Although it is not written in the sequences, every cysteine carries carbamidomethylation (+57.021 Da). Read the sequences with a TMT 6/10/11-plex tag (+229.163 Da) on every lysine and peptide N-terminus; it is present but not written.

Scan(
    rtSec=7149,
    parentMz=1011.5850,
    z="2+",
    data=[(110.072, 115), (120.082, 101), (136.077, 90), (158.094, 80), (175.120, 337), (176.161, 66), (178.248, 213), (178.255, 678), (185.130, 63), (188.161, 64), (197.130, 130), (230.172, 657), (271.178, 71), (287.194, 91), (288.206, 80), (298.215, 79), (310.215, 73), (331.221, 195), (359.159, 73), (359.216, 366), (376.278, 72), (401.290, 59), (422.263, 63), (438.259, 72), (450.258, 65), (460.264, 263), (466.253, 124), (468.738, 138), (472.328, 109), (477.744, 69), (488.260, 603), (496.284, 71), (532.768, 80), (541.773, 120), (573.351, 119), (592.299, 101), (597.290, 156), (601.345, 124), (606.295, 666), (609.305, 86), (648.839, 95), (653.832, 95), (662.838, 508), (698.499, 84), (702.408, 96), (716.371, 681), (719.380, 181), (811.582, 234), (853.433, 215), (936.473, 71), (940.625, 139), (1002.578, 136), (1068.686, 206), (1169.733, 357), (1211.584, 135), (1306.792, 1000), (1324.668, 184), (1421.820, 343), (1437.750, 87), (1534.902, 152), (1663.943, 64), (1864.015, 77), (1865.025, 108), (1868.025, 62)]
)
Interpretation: EEIDHTQELLIALLR [99%]
Mods: only the fixed ones; Formula: C87[13C]4H153N22[15N]O28; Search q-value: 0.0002; Species: Desulfitobacterium hafniense; Observed mass: 2021.155 Da; Stretches of unproven order: none
Assigned peaks: 175.120 = y1 | 288.206 = y2 | 401.290 = y3 | 472.328 = y4 | 698.499 = y6 | 811.582 = y7 | 940.625 = y8 | 1068.686 = y9 | 1169.733 = y10 | 1306.792 = y11 | 1421.820 = y12 | 1534.902 = y13 | 1663.943 = y14 | 359.216 = b1 | 488.260 = b2 | 601.345 = b3 | 716.371 = b4 | 853.433 = b5 | 541.773 = b7^2 | 1211.584 = b8 | 606.295 = b8^2 | 1324.668 = b9 | 662.838 = b9^2 | 1437.750 = b10 | 719.380 = b10^2 | 158.094 = y1-17 | 271.178 = y2-17 | 702.408 = y12-18^2 | 936.473 = b6-18 | 532.768 = b7-18^2 | 597.290 = b8-18^2 | 653.832 = b9-18^2 | 331.221 = a1 | 460.264 = a2 | 573.351 = a3 | 1002.578 = p-18^2 | 185.130 = internal IA | 298.215 = internal LIA | 359.159 = internal TQE | 110.072 = imm H | 230.172 = cleaved tag

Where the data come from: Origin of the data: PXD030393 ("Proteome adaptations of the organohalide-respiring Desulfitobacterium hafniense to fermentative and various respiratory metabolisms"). organism=Desulfitobacterium hafniense DCB-2. Sample conditions: strain: DCB-2; material: cells; extract: OFF-Gel peptide fraction; fraction: 01. Digest: trypsin. Mass spectrometer Orbitrap Fusion Lumos, fragmentation HCD.